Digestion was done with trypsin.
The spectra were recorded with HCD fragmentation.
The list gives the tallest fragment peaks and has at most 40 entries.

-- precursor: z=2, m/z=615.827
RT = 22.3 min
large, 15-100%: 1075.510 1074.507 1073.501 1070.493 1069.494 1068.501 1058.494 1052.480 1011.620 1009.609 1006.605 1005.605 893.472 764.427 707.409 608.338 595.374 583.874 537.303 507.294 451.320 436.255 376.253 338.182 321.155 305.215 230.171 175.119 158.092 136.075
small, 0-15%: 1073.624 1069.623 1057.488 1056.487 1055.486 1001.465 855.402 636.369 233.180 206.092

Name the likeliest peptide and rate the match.
* [TMTpro]-AMTVGEYR (0.99)

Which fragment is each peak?
175.12 y1, 338.18 y2, 855.40 y7, 376.25 b1, 507.29 b2, 608.34 b3, 707.41 b4, 764.43 b5, 893.47 b6, 158.09 y1-NH3, 321.16 y2-NH3, 136.08 immonium Y, 305.22 cleaved tag

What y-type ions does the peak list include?
y1, y2 and y7.

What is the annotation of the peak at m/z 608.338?
The identity of the m/z 608.338 peak is b3: the first 3 residues (AMT), charge 1+.

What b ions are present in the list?
b1, b2, b3, b4, b5 and b6.

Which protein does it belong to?
Lysine-specific demethylase 4D (KDM4D, Q6B0I6), residues 95 to 102 (shared; other genes: 1).